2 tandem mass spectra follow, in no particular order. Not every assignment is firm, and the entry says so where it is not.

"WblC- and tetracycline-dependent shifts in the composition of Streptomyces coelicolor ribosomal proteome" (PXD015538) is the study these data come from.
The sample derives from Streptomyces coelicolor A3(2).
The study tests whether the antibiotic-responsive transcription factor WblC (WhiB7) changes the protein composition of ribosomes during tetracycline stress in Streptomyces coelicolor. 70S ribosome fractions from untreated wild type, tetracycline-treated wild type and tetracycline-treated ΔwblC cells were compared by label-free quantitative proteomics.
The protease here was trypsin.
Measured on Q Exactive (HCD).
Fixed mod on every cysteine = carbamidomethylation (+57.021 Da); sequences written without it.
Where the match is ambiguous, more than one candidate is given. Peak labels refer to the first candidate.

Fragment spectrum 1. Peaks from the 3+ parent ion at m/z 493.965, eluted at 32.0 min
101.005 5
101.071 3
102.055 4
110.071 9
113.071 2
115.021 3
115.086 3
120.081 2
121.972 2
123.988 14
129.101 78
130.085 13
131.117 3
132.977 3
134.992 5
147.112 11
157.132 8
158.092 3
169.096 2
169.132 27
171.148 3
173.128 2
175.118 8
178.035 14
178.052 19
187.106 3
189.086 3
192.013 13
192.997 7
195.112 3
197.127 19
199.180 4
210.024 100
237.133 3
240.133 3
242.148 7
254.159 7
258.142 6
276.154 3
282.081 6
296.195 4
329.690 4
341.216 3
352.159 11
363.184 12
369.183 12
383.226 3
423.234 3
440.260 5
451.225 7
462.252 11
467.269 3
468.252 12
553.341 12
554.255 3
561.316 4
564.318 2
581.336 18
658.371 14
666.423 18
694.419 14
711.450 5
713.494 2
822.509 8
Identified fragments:
  147.112 y1
  276.154 y2
  363.184 y3
  462.252 y4
  561.316 y5
  658.371 y6
  329.690 y6++
  254.159 b2
  369.183 b3
  468.252 b4
  581.336 b5
  694.419 b6
  822.509 b7
  129.101 y1-H2O
  130.085 y1-NH3
  258.142 y2-H2O
  237.133 b2-NH3
  352.159 b3-NH3
  451.225 b4-NH3
  440.260 a4
  553.341 a5
  666.423 a6
  296.195 int PVV
  383.226 int PVVS
  102.055 imm. E
Best candidate: PRDVLLKPVVSEK, probability 0.99
Chemical formula: C67H118N18O19 | Bonds covered: 11 of 12 | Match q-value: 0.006 | Cleavage: one end was not made by the enzyme | Stretches of unproven order: P1-R2

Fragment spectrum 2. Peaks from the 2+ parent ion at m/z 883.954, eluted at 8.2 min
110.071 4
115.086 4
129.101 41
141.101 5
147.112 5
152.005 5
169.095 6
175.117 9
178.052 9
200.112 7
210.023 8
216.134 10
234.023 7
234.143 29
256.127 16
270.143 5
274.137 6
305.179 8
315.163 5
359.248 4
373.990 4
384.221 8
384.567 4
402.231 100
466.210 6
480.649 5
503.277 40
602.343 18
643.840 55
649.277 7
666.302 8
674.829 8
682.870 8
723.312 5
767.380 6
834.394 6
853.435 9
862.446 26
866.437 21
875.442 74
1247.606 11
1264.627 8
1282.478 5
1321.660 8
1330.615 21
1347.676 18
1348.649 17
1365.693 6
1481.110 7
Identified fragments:
  147.112 y1
  234.143 y2
  305.179 y3
  402.231 y4
  503.277 y5
  602.343 y6
  200.112 b1
  466.210 b3
  723.312 b6
  1264.627 b11
  767.380 b14++
  129.101 y1-H2O
  216.134 y2-H2O
  384.221 y4-H2O
  1247.606 b11-NH3
  1347.676 b12-H2O
  1348.649 b12-NH3
  674.829 b12-NH3++
  875.442 precursor-NH3++
  141.101 int PA-CO
  169.095 int PA
  256.127 int PAS
  270.143 int TPA
  315.163 int EGK
  110.071 imm. H
Best candidate: (+43.01)-RHEAEGKNTVVTPASK, probability 0.75